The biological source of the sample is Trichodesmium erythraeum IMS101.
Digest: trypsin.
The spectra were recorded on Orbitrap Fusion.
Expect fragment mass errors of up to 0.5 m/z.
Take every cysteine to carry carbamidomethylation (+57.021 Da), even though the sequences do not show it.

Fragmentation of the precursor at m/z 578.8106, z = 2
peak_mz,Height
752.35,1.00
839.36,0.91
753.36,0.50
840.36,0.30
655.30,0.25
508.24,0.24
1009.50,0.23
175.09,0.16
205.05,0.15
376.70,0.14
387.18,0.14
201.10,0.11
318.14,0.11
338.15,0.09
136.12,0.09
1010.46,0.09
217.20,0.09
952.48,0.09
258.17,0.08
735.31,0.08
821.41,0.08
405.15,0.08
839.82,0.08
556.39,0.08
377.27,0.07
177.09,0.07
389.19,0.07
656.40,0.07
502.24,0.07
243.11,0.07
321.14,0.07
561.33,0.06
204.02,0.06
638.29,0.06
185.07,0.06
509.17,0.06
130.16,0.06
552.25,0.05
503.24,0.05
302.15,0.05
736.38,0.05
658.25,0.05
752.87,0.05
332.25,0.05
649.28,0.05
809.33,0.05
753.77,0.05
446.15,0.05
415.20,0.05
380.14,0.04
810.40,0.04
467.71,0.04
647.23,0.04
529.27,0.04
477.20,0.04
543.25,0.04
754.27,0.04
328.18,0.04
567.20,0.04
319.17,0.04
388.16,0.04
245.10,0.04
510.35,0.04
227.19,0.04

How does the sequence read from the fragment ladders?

The neutral mass is 1155.607 Da for the 2+ precursor at m/z 578.8106.

From a start of water plus a proton (19.018), the y ions read from the C-terminal end:
y1 175.09: +156.07 = R
y2 338.15: +163.06 = Y
y4 508.24: +170.09 = a gap that may be A + V, or G + L/I (this step gives no order)
y5 655.30: +147.06 = F
y6 752.35: +97.05 = P
y7 839.36: +87.01 = S
y8 952.48: +113.12 = L/I
y9 1009.50: +57.02 = G
How far from the last y ion to MH+? 147.11 = F

Take a proton (1.007) as the start and read the b series from the N-terminus:
b2 205.05: +204.04 = a gap that may be F + G, or G + M(+15.99) (this step gives no order)
b3 318.14: +113.09 = L/I
b4 405.15: +87.01 = S
b5 502.24: +97.09 = P
b6 649.28: +147.04 = F

Combined: FGLSPF(170.09 Da)YR. These steps give only the mass of each gap. Mass does not tell L from I, so L stands for either.

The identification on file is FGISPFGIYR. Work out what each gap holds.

GI weighs 170.106, for the gap of 170.09.
The whole peptide comes to 1155.608 Da, against 1155.607 measured.

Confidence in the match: 99%
Peak labels:
Imm-Y	136.12
y1	175.09
a2	177.09
b2	205.05
b3	318.14
y2-NH3	321.14
y5^2+	328.18
y2	338.15
y6^2+	376.70
b4-H2O	387.18
b4	405.15
b5	502.24
y4	508.24
y4 isotope	509.17
y5-NH3	638.29
b6	649.28
y5	655.30
y5 isotope	656.40
y6-NH3	735.31
y6-NH3 isotope	736.38
y6	752.35
y7-H2O	821.41
y7	839.36
y8	952.48
y9	1009.50
y9 isotope	1010.46